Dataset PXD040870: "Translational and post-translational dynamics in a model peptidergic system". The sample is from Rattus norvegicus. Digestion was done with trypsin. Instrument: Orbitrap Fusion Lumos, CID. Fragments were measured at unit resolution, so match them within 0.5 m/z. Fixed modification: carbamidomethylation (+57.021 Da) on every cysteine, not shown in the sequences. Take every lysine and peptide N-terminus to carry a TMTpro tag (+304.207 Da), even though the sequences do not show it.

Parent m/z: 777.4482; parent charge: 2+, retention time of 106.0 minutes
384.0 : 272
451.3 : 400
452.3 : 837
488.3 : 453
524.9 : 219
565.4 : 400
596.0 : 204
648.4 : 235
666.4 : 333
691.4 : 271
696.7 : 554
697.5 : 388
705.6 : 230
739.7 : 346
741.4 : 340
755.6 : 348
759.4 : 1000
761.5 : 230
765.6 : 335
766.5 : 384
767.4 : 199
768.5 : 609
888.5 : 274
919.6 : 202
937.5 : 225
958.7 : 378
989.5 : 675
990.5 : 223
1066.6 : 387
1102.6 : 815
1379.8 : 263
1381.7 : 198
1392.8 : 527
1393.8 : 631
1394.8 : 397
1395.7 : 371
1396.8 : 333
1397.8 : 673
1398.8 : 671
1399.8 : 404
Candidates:
1. FITLGTELAER - confident
Modifications: only the fixed ones; Elemental formula: C64[13C]7H117N15[15N]2O21; Precursor mass error: +2.1 ppm; Matched intensity: 38%; Bonds covered: 6 of 10; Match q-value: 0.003; From protein: Potassium voltage-gated channel subfamily A member 3 (Kcna3, P15384); Precursor neutral mass: 1552.882 Da
Identified fragments:
b1 452.3
y10 1102.6
y9 989.5
precursor-H2O++ 768.5
y4 488.3
b2 565.4
b7 1066.6
b3 666.4
y8 888.5
b10 1379.8
b3-H2O 648.4
b4-H2O 761.5
b6 937.5
y9 iso1 990.5
b6-H2O 919.6